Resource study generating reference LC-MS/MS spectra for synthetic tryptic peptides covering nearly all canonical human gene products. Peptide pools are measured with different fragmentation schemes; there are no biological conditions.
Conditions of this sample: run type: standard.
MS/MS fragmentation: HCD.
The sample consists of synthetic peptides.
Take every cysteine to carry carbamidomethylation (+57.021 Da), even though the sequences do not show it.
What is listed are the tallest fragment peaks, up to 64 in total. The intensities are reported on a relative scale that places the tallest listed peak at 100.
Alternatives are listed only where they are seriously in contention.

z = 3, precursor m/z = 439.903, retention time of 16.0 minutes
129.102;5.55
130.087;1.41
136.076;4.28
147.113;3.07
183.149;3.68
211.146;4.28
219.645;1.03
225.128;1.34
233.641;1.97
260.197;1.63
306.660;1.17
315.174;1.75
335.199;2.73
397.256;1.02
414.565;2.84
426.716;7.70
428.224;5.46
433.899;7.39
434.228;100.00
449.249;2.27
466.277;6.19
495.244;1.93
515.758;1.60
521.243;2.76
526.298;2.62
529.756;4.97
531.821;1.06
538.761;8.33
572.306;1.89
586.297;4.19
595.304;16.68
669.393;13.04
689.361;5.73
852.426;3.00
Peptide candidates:
1) KISHYYEHLK (99%)
Modifications: none; Matched intensity: 84%; Neutral mass: 1316.687 Da
Peak labels: 147.113: y1 +K; 260.197: y2 +L; 397.256: y3 +H; 526.298: y4 +E; 689.361: y5 +Y; 852.426: y6 +Y; 426.716: y6++; 495.244: y7++ +H; 538.761: y8++ +S; 595.304: y9++ +I; 466.277: b4; 233.641: b4++; 315.174: b5++ +Y; 529.756: b8++ +YEH; 586.297: b9++ +L; 129.102: y1-H2O; 130.087: y1-NH3; 449.249: b4-NH3; 225.128: b4-NH3++; 306.660: b5-NH3++; 521.243: b8-NH3++; 433.899: parent-H2O+++; 434.228: parent-NH3+++; 136.076: imm Y